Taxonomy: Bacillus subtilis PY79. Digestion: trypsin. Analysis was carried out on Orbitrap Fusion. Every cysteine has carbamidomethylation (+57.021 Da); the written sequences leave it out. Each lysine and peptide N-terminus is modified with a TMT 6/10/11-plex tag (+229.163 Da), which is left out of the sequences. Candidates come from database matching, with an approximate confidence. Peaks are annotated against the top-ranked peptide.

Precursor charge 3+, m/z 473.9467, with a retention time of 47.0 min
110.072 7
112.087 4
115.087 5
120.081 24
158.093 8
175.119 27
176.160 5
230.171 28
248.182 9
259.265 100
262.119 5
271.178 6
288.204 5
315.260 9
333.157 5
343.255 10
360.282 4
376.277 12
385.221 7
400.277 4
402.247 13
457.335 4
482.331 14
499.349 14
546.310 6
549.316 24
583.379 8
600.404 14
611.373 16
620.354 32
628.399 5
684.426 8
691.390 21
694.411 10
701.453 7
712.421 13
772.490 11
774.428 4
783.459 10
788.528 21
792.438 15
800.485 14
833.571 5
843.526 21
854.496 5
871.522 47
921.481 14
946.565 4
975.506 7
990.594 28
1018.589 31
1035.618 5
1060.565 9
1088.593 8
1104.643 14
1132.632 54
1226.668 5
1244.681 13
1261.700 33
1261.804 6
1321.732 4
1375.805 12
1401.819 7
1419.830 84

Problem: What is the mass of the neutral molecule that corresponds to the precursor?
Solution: Using (m/z − 1.00728) × 3, the mass is 1418.818 Da.

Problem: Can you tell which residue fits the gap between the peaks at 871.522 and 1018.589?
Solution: Between the peaks lies a gap of 147.067, matching phenylalanine (F), for which the residue mass is 147.068.

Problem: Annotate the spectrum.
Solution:
- y1, 175.119
- y2, 288.204
- y3, 402.247
- y4, 549.316
- y5, 620.354
- y6, 691.390
- y7, 792.438
- y8, 921.481
- b1, 343.255
- b3, 628.399
- b5, 800.485
- b6, 871.522
- b7, 1018.589
- b8, 1132.632
- y1-NH3, 158.093
- y2-NH3, 271.178
- y3-NH3, 385.221
- y7-H2O, 774.428
- y9-NH3, 1060.565
- b2-NH3, 482.331
- b3-NH3, 611.373
- b4-NH3, 712.421
- b5-NH3, 783.459
- b6-NH3, 854.496
- a1, 315.260
- a3, 600.404
- a5, 772.490
- a6, 843.526
- a7, 990.594
- a8, 1104.643
- p, 1419.830
- internal FN, 262.119
- internal AFN, 333.157
- Imm-R-NH3, 112.087
- Imm-F, 120.081
- whole tag, 230.171

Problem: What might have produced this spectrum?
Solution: IRETAAFNLR (prob. 99%)

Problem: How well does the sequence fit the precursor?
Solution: Calc. m/z 473.9472, error -1.0 ppm.